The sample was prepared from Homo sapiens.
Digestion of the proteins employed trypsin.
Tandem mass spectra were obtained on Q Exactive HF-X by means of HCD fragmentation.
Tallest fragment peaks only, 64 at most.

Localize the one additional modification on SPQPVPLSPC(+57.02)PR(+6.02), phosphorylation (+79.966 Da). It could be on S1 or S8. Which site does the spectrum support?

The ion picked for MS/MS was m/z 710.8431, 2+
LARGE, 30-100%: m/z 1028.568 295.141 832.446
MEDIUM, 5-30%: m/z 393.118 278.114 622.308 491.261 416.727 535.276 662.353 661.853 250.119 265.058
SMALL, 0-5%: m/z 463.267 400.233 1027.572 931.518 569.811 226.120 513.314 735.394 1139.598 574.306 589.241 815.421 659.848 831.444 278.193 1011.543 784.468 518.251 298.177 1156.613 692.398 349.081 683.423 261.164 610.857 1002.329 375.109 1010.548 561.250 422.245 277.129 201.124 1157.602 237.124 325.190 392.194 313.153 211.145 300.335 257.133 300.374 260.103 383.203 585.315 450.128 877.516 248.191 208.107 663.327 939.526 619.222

The site is S1, that is, S(+79.97)PQPVPLSPC(+57.02)PR(+6.02). b3 at 393.118, y7 at 832.446 and y9 at 1028.568 can be matched with the modification on S1, but not with it on S8.

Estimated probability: 99%
Ions assigned: 201.124 = int LS | 211.145 = int PL | 226.120 = int PQ | 261.164 = y2-NH3 | 265.058 = b2 | 278.193 = y2 | 295.141 = b3-H3PO4 | 298.177 = int PLS | 325.190 = int QPV | 375.109 = b3-H2O | 392.194 = b4-H3PO4 | 393.118 = b3 | 416.727 = y7^2+ | 491.261 = b5-H3PO4 | 518.251 = y4-NH3 | 535.276 = y4 | 569.811 = y10-H2O^2+ | 589.241 = b5 | 622.308 = y5 | 661.853 = prec-H3PO4^2+ | 662.353 = prec-H3PO4^2+ isotope | 735.394 = y6 | 815.421 = y7-NH3 | 832.446 = y7 | 931.518 = y8 | 1010.548 = y9-H2O | 1011.543 = y9-NH3 | 1028.568 = y9 | 1139.598 = y10-NH3